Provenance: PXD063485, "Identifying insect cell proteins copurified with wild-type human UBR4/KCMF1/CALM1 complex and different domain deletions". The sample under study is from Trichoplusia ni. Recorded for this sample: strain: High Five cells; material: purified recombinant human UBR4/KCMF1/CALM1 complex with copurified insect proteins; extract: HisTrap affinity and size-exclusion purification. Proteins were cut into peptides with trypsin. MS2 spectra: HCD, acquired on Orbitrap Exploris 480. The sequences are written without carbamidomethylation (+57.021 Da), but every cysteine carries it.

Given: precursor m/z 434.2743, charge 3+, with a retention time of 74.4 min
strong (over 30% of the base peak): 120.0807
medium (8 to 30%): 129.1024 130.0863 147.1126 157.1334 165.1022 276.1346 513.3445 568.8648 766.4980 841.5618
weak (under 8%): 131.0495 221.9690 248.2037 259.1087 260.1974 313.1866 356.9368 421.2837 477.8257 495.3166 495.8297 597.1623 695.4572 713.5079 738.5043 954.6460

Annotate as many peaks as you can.
147.11 y1, 260.20 y2, 713.51 y6, 841.56 y7, 421.28 y7 2+, 954.65 y8, 477.83 y8 2+, 513.34 y9 2+, 276.13 b2, 129.10 y1-H2O, 130.09 y1-NH3, 568.86 y10-NH3 2+, 259.11 b2-NH3, 313.19 QAI internal, 120.08 F immonium

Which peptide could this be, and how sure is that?
FQAIQARLLIK
Assignment confidence: firm, 99%
Competing matches: none in contention

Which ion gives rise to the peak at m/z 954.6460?
The ion observed at m/z 954.6460 is y8. It represents the last 8 residues (IQARLLIK), charge 1+.

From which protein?
Uncharacterized protein LOC113504928 (LOC113504928, A0A7E5WRI4), residues 272 to 282; the same sequence is also encoded elsewhere (other genes: 1).

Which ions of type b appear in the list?
b2.